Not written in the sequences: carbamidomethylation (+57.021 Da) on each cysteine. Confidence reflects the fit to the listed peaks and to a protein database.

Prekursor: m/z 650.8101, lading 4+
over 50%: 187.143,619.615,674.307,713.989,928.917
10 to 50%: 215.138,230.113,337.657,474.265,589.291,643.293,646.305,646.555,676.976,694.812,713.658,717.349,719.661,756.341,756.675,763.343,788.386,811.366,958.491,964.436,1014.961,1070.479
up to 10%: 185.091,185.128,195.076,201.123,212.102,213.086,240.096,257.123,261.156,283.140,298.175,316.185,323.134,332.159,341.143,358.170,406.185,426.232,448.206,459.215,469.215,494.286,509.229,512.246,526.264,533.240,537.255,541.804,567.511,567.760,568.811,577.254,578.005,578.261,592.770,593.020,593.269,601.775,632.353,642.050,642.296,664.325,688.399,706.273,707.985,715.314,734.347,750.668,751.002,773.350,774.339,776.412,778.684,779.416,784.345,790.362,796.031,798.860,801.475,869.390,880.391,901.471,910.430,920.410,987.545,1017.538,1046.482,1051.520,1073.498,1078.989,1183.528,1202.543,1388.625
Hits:
1. TLTQQTAPYAHWEYVHPETGDR [near certain]
Modified residues: none | Molecular formula: C116H166N32O37 | Calculated monoisotopic mass: 2599.2092 Da | Error: +0.8 ppm | Share of listed intensity explained: 61% | Cleavage: one end was not made by the enzyme | Order taken from the database: T1-L2, E18-R22
Fragment ions: 187.143 -> a2; 212.102 -> int TQ-H2O; 215.138 -> b2; 230.113 -> int TQ; 257.123 -> int QQ; 298.175 -> b3-H2O; 316.185 -> b3; 332.159 -> int APY; 337.657 -> y6^2; 358.170 -> int TQQ; 406.185 -> y7^2; 426.232 -> b4-H2O; 459.215 -> int TQQT; 469.215 -> int PYAH; 509.229 -> y12^3; 537.255 -> y9^2; 577.254 -> y5; 578.261 -> int WEYV; 592.770 -> y10-H2O^2; 593.269 -> y10-H2O^2 13C; 601.775 -> y10^2; 619.615 -> y15^3; 643.293 -> y16^3; 646.305 -> prec-H2O^4; 646.555 -> prec-NH3^4; 674.307 -> y6; 676.976 -> y17^3; 694.812 -> y11^2; 719.661 -> y18^3; 763.343 -> y12^2; 796.031 -> y20^3; 798.860 -> y13^2; 811.366 -> y7; 880.391 -> y14^2; 910.430 -> y8; 920.410 -> y15-NH3^2; 928.917 -> y15^2; 964.436 -> y16^2; 1014.961 -> y17^2; 1070.479 -> y18-NH3^2; 1073.498 -> y9; 1078.989 -> y18^2; 1202.543 -> y10; 1388.625 -> y11

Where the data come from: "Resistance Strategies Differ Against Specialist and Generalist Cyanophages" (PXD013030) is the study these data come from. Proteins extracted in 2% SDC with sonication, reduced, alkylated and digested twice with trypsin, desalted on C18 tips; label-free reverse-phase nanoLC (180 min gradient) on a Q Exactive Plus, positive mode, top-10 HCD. The protein sample was treated with trypsin for digestion. The peptide ions were fragmented by HCD.